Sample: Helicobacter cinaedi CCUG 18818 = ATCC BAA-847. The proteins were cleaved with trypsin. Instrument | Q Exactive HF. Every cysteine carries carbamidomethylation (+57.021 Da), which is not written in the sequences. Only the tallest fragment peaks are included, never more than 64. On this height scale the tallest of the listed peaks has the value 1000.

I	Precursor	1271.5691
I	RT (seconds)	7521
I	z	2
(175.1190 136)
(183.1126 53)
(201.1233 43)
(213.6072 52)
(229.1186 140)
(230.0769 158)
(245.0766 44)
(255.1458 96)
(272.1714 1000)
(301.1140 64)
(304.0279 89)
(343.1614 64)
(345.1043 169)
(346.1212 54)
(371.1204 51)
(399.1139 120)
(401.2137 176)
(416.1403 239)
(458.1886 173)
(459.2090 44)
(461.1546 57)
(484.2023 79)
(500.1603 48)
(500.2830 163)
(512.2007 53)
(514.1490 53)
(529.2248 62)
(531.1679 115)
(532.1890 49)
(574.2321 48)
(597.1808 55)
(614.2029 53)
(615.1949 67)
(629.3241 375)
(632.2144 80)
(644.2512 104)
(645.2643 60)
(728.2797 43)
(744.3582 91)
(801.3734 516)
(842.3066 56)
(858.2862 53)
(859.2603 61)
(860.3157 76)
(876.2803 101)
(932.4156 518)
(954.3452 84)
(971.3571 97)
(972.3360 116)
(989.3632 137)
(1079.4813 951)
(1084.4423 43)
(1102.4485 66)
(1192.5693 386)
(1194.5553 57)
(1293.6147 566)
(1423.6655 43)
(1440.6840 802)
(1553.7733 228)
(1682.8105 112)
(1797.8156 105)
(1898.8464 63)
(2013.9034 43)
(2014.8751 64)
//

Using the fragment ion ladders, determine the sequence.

The precursor's neutral mass is 2541.124 Da, given m/z 1271.5691 and charge 2+.

Start at 19.018 (water plus a proton) and follow the y series from the C-terminus:
y1 175.1190: +156.1012 = R
y2 272.1714: +97.0524 = P
y3 401.2137: +129.0423 = E
y4 500.2830: +99.0693 = V
y5 629.3241: +129.0411 = E
y6 744.3582: +115.0341 = D
y7 801.3734: +57.0152 = G
y8 932.4156: +131.0422 = M
y9 1079.4813: +147.0657 = F
y10 1192.5693: +113.0880 = L/I
y11 1293.6147: +101.0454 = T
y12 1440.6840: +147.0693 = F
y13 1553.7733: +113.0893 = L/I
y14 1682.8105: +129.0372 = E
y? 2013.9034: +331.0929 = a gap, left open
Final y -> MH+: 528.23 = a gap, left open

Reading from the N-terminal end, the b series starts at a proton (1.007):
b2 229.1186: +228.1113 = possibly D + L/I, or E + V, or M + P
b3 343.1614: +114.0428 = N
b4 458.1886: +115.0272 = D
b5 529.2248: +71.0362 = A
b6 644.2512: +115.0264 = D
b? 989.3632: +345.1120 = a gap, left open
b? 1102.4485: +113.0853 = L/I

Between the cleavages of b 644.2512 and y 1682.8105, by the precursor mass: 216.08 = possibly D + T, or E + S

Sequence with mass gaps: [228.1113]NDAD[216.08]ELFTLFMGDEVEPR. L is written for L/I.

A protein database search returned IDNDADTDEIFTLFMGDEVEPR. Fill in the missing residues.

228.1113: ID, 228.111 by calculation
216.08: TD, 216.075 by calculation
The peptide's calculated mass is 2541.122 Da.

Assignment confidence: 0.99
Fragment assignments:
  175.1190 y_1
  201.1233 a_2
  229.1186 b_2
  230.0769 internal-DN
  245.0766 internal-DE
  255.1458 y_2-NH3
  272.1714 y_2
  301.1140 internal-NDA
  343.1614 b_3
  345.1043 internal-DND
  401.2137 y_3
  416.1403 internal-DNDA
  458.1886 b_4
  459.2090 internal-TDEI
  461.1546 internal-DTDE
  500.2830 y_4
  512.2007 b_5-NH3
  529.2248 b_5
  629.3241 y_5
  644.2512 b_6
  728.2797 b_7-NH3
  744.3582 y_6
  801.3734 y_7
  932.4156 y_8
  971.3571 b_9-H2O
  972.3360 b_9-NH3
  989.3632 b_9
  1079.4813 y_9
  1084.4423 b_10-H2O
  1102.4485 b_10
  1192.5693 y_10
  1293.6147 y_11
  1423.6655 y_12-NH3
  1440.6840 y_12
  1553.7733 y_13
  1682.8105 y_14
  2013.9034 y_17